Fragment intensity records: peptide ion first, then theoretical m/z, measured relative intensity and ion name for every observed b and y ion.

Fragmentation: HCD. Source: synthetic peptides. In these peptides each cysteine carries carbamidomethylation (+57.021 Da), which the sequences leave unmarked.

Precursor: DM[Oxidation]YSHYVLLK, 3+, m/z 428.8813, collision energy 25
  (147.113 25%) <y1>
  (187.144 1%) <y3^2+>
  (260.197 13%) <y2>
  (263.070 19%) <b2>
  (318.210 7%) <y5^2+>
  (325.616 5%) <b5^2+>
  (373.281 23%) <y3>
  (386.739 33%) <y6^2+>
  (407.147 2%) <b6^2+>
  (426.133 1%) <b3>
  (430.255 52%) <y7^2+>
  (456.681 2%) <b7^2+>
  (472.349 18%) <y4>
  (511.787 100%) <y8^2+>
  (585.305 9%) <y9^2+>
  (635.413 19%) <y5>
  (650.224 3%) <b5>
  (772.472 5%) <y6>
  (813.287 2%) <b6>
  (859.504 3%) <y7>
  (912.356 4%) <b7>
  (1025.440 4%) <b8>

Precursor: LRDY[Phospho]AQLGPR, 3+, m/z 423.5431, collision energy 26
  (136.589 1%) <y2^2+>
  (165.100 2%) <y3^2+>
  (175.119 9%) <y1>
  (221.642 5%) <y4^2+>
  (270.192 2%) <b2>
  (272.172 15%) <y2>
  (314.628 23%) <b4^2+>
  (329.193 100%) <y3>
  (350.147 13%) <b5^2+>
  (385.219 15%) <b3>
  (414.176 9%) <b6^2+>
  (442.277 81%) <y4>
  (470.718 2%) <b7^2+>
  (570.336 14%) <y5>
  (578.269 1%) <y9^2+>
  (628.249 62%) <b4>
  (641.373 2%) <y6>
  (699.286 49%) <b5>
  (827.345 43%) <b6>

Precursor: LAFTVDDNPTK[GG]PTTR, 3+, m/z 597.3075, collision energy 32
  (175.119 4%) <y1>
  (185.128 23%) <b2>
  (237.637 3%) <y4^2+>
  (276.167 2%) <y2>
  (332.197 3%) <b3>
  (358.706 2%) <y5^2+>
  (377.214 2%) <y3>
  (433.245 2%) <b4>
  (457.756 28%) <y7^2+>
  (474.267 100%) <y4>
  (514.778 4%) <y8^2+>
  (572.291 1%) <y9^2+>
  (629.805 4%) <y10^2+>
  (679.339 4%) <y11^2+>
  (716.405 17%) <y5>
  (729.863 3%) <y12^2+>
  (803.397 1%) <y13^2+>
  (817.453 13%) <y6>
  (914.505 54%) <y7>
  (1028.548 13%) <y8>
  (1143.575 8%) <y9>
  (1258.602 16%) <y10>
  (1357.671 3%) <y11>

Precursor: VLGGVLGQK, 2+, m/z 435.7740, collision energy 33
  (147.113 11%) <y1>
  (213.160 19%) <b2>
  (270.181 3%) <b3>
  (275.171 8%) <y2>
  (327.203 12%) <b4>
  (332.193 38%) <y3>
  (445.277 26%) <y4>
  (544.345 4%) <y5>
  (601.367 9%) <y6>
  (658.388 100%) <y7>
  (771.472 24%) <y8>

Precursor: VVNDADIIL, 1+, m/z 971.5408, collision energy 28
  (199.144 9%) <b2>
  (245.186 2%) <y2>
  (313.187 8%) <b3>
  (428.214 16%) <b4>
  (499.251 14%) <b5>
  (614.278 100%) <b6>
  (727.362 52%) <b7>
  (840.446 12%) <b8>

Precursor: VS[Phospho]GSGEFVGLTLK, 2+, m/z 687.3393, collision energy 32
  (147.113 18%) <y1>
  (260.197 17%) <y2>
  (267.074 12%) <b2>
  (361.245 42%) <y3>
  (389.247 2%) <y7^2+>
  (411.128 3%) <b4>
  (474.329 12%) <y4>
  (525.795 2%) <y10^2+>
  (531.350 100%) <y5>
  (630.419 57%) <y6>
  (777.487 88%) <y7>
  (906.529 22%) <y8>
  (963.551 43%) <y9>
  (1050.583 21%) <y10>
  (1107.604 24%) <y11>
  (1274.603 7%) <y12>

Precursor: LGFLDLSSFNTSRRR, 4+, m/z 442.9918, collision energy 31
  (171.113 14%) <b2>
  (175.119 37%) <y1>
  (312.842 3%) <y7^3+>
  (318.181 18%) <b3>
  (331.220 1%) <y2>
  (338.204 3%) <y5^2+>
  (341.853 4%) <y8^3+>
  (370.864 5%) <y9^3+>
  (395.226 14%) <y6^2+>
  (408.558 2%) <y10^3+>
  (431.265 3%) <b4>
  (446.901 2%) <y11^3+>
  (468.760 31%) <y7^2+>
  (484.595 3%) <y12^3+>
  (512.276 59%) <y8^2+>
  (533.618 1%) <y13^3+>
  (546.292 13%) <b5>
  (552.625 2%) <y14^3+>
  (555.792 100%) <y9^2+>
  (612.334 53%) <y10^2+>
  (659.376 1%) <b6>
  (669.847 86%) <y11^2+>
  (726.389 34%) <y12^2+>